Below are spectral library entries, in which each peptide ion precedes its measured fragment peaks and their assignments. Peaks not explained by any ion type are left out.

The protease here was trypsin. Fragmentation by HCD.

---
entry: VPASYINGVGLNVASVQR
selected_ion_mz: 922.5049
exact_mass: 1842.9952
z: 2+
mz: [169.097,175.120,197.129,214.117,256.129,268.164,355.197,560.308,943.531,1099.626,1213.676,1326.744,1576.844]
height: [13.0,6.8,9.9,8.2,10.0,10.3,9.8,10.4,100.0,45.9,87.0,45.7,13.8]
annotation: ["int PA","y1","b2","int NV","int PAS","b3","b4","y5","y9","y11","y12","y13","y15"]
Probability correct: 99%

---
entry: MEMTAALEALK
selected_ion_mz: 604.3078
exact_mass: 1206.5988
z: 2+
mz: [147.113,157.133,185.129,233.095,261.091,314.172,331.235,375.171,385.208,460.276,573.361,644.401,715.437,816.481,947.519,1076.568]
height: [34.3,5.9,4.5,100.0,85.5,20.2,25.1,5.3,8.4,19.8,20.0,28.8,38.4,51.2,61.8,10.4]
annotation: ["y1","int AL-CO","int AL","a2","b2","int ALE","y3","int MTAA","int AALE","y4","y5","y6","y7","y8","y9","y10"]
Probability correct: 99%